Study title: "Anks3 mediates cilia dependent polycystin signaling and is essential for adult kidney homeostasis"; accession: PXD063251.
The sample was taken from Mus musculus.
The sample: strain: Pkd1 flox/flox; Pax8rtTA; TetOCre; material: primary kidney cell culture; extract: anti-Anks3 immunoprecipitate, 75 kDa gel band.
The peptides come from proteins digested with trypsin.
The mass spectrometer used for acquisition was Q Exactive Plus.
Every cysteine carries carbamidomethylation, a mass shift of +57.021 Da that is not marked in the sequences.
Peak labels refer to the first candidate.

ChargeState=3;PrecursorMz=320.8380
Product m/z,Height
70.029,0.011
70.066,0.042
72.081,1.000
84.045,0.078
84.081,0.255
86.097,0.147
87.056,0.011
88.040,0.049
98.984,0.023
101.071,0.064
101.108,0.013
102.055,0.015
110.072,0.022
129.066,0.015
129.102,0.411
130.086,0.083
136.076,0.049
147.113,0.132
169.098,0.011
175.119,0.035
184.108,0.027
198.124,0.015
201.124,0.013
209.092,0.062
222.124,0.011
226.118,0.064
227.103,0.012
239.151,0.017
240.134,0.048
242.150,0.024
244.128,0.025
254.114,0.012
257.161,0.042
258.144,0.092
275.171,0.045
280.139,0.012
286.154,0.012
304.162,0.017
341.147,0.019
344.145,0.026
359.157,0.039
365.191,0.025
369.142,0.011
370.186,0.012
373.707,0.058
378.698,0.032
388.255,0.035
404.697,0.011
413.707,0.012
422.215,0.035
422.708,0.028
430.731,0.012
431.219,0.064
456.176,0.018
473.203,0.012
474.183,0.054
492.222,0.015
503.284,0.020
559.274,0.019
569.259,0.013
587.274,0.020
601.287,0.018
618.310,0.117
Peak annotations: 72.081 -> V immonium | 84.045 -> Q-NH3 immonium | 84.081 -> K-NH3 immonium | 86.097 -> L/I immonium | 88.040 -> D immonium | 101.071 -> Q immonium | 101.108 -> K immonium | 129.102 -> y1-H2O | 130.086 -> y1-NH3 | 147.113 -> y1 | 242.150 -> internal IQ | 244.128 -> internal N[Deamidated]K | 257.161 -> y2-H2O | 258.144 -> y2-NH3 | 275.171 -> y2 | 344.145 -> internal DDI | 359.157 -> internal N[Deamidated]KD | 365.191 -> y6-NH3 2+ | 373.707 -> y6 2+ | 388.255 -> y3 | 422.215 -> y7-H2O 2+ | 422.708 -> y7-NH3 2+ | 431.219 -> y7 2+ | 474.183 -> internal N[Deamidated]KDD | 503.284 -> y4 | 601.287 -> y5-NH3 | 618.310 -> y5
Candidates:
* VN[Deamidated]KDDIQK (prob. 99%)
PTMs: deamidation on N2 | Molecular formula: C40H69N11O16 | Calculated mass: 959.4924 Da | Error: -0.2 ppm | Matched intensity: 80% | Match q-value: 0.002 | Precursor neutral mass: 959.492 Da | Residues whose order the peaks leave open: none